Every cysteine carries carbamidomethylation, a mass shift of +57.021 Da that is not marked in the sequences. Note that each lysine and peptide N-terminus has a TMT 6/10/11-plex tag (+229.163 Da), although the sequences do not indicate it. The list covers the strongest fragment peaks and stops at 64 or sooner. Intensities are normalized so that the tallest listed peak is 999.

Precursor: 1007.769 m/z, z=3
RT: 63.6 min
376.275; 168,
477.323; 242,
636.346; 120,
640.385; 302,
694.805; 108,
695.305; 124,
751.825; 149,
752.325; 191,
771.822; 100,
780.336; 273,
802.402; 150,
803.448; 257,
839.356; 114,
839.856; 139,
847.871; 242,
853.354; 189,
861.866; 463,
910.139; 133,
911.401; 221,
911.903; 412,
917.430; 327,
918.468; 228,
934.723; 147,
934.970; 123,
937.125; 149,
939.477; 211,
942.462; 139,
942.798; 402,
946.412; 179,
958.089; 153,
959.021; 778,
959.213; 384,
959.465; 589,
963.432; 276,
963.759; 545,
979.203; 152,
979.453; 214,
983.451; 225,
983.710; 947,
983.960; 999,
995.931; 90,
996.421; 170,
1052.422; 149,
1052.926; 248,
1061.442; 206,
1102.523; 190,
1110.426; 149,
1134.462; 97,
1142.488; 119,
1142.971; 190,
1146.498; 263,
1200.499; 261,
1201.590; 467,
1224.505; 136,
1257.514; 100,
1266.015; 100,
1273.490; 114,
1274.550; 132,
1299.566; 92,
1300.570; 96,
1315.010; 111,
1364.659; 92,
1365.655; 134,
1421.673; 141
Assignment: SHNAYDNDQNNGYVS[Phospho]DDYYTK
P(correct): 99%
PTMs: phosphorylation on S15
Share of listed intensity explained: 42%
Organism: Plasmodium falciparum
Measured neutral mass: 3020.285 Da
Cleavage: one end was not made by the enzyme
Marked peaks: 376.275 = y1 | 477.323 = y2 | 640.385 = y3 | 694.805 = b10^2 | 695.305 = b10^2 iso1 | 751.825 = b11^2 | 752.325 = b11^2 iso1 | 771.822 = b12-17^2 | 780.336 = b12^2 | 802.402 = b5 | 803.448 = y4 | 853.354 = b13-17^2 | 861.866 = b13^2 | 911.401 = b14^2 | 911.903 = b14^2 iso1 | 917.430 = b6 | 918.468 = y5 | 1052.422 = b16^2 | 1052.926 = b16^2 iso1 | 1102.523 = y7-98 | 1146.498 = b8 | 1200.499 = y7 | 1201.590 = y8-98 | 1274.550 = b9 | 1299.566 = y8 | 1300.570 = y8 iso1 | 1315.010 = b20-17^2 | 1364.659 = y9-98 | 1365.655 = y9-98 iso1 | 1421.673 = y10-98

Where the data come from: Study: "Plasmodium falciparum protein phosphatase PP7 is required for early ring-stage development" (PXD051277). The specimen is from Plasmodium falciparum 3D7. Sample details: strain: 3D7 DiCre PP7-HA:loxP; material: schizonts (saponin-lysed parasite pellet); medium: RPMI 1640 with Albumax II in human erythrocytes; extract: SMOAC phosphopeptide enrichment, basic reversed-phase fractionation; tmt channels: vehicle (DMSO) vs rapamycin-induced PP7 disruption, 5 each; fraction: fraction 4. Proteolytic enzyme: trypsin. The spectra come from Orbitrap Eclipse, and fragmentation was by CID.